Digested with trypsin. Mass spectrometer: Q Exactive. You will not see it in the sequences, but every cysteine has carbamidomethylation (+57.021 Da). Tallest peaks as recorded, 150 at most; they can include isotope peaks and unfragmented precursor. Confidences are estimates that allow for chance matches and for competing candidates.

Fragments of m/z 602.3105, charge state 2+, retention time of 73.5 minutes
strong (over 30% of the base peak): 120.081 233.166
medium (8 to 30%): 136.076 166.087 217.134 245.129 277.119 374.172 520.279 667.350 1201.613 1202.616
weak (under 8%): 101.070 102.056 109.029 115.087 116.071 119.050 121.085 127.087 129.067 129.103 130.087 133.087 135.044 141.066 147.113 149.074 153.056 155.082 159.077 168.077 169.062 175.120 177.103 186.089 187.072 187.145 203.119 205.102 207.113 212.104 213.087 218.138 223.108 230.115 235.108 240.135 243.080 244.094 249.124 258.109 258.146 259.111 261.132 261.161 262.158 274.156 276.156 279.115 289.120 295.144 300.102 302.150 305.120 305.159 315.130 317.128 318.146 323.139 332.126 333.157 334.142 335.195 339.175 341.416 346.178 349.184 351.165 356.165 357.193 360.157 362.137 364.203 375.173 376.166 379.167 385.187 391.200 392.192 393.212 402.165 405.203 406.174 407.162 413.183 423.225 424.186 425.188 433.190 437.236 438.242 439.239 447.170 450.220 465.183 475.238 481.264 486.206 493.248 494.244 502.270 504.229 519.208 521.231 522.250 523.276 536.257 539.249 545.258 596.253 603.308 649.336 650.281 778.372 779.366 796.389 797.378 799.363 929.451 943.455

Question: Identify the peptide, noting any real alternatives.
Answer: FIFEFPFEK (firm, 99%)

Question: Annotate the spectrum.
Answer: {"102.056": "imm(E)", "120.081": "imm(F)", "121.085": "imm(F) M+1", "129.103": "y1-H2O", "130.087": "y1-NH3", "147.113": "y1", "217.134": "int FP-CO", "218.138": "int FP-CO M+1", "233.166": "a2", "245.129": "int FP", "249.124": "int FE-CO", "258.146": "y2-H2O", "259.111": "int FE-H2O", "261.161": "b2", "276.156": "y2", "277.119": "int FE", "356.165": "int EFP-H2O", "374.172": "int EFP", "375.173": "int EFP M+1", "423.225": "y3", "424.186": "int FEF", "425.188": "int FEF M+1", "502.270": "y4-H2O", "520.279": "y4", "649.336": "y5-H2O", "667.350": "y5", "778.372": "y6-H2O", "779.366": "y6-NH3", "796.389": "y6", "943.455": "y7"}

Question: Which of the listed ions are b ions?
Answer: b2.

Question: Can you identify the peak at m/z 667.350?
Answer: m/z 667.350 = y5; the last 5 residues (FPFEK), charge 1+.

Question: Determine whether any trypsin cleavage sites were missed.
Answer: No, none.

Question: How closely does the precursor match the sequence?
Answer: Expected m/z 602.3079; deviation +4.4 ppm.